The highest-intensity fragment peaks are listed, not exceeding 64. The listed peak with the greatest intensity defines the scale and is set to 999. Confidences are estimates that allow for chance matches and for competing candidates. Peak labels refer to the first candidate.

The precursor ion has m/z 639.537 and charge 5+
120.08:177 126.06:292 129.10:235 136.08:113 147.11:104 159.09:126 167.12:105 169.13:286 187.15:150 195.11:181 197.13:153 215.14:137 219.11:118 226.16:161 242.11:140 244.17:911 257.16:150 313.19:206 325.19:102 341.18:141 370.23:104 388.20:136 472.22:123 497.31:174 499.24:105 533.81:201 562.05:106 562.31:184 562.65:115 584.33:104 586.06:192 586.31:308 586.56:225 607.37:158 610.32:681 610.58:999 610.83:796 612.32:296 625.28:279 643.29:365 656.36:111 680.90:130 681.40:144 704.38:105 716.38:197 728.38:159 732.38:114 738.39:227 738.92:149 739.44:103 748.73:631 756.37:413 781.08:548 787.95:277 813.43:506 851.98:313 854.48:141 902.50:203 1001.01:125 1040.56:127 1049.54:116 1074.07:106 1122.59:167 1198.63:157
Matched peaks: 147.11 y1+ +K, 244.17 y2+ +P, 497.31 y5+ +GPV, 370.23 y7++ +NK, 854.48 y8+ +D, 1040.56 y9+ +W, 1198.63 y11+ +GT, 656.36 y12++ +I, 1074.07 y19++, 716.38 y19+++, 1122.59 y20++ +P, 748.73 y20+++, 781.08 y21+++ +P, 813.43 y22+++ +P, 242.11 b3+ +SGP, 341.18 b4+ +V, 472.22 b5+ +M, 643.29 b8+ +GGG, 756.37 b9+ +L, 129.10 y1-H2O+, 226.16 y2-H2O+, 625.28 b8-H2O+, 313.19 a4+, 728.38 a9+, 325.19 int(GGLP), 499.24 int(PVMGGG), 159.09 W immonium
First choice: SGPVMGGGLPPPPIKHNMDIGTWDNKGPVPK (99%)
Chemical formula: C143H225N39O40S2
Theoretical neutral mass: 3192.6212 Da
Bond coverage: 16 of 30
Protein: YTH domain-containing family protein 1 (YTHDF1, Q9BYJ9)
Residues: 252-282
Precursor neutral mass: 3192.649 Da
Order not shown by the fragments: S1-P3, P13-D19, G21-T22, N25-K26, G27-V29

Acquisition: Species: Homo sapiens. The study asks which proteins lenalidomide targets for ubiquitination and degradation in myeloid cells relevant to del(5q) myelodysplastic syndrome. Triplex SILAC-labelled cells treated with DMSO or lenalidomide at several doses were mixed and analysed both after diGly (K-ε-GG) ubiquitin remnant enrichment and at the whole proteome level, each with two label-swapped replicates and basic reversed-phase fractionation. Conditions of this sample: extract: whole proteome; method: triplex SILAC (light/medium/heavy), basic reversed-phase fractionation, Q Exactive; silac mix: light DMSO, medium lenalidomide 1 uM, heavy lenalidomide 10 uM; fraction: 17. Proteolysis was carried out with trypsin. Note that fragmentation was by HCD.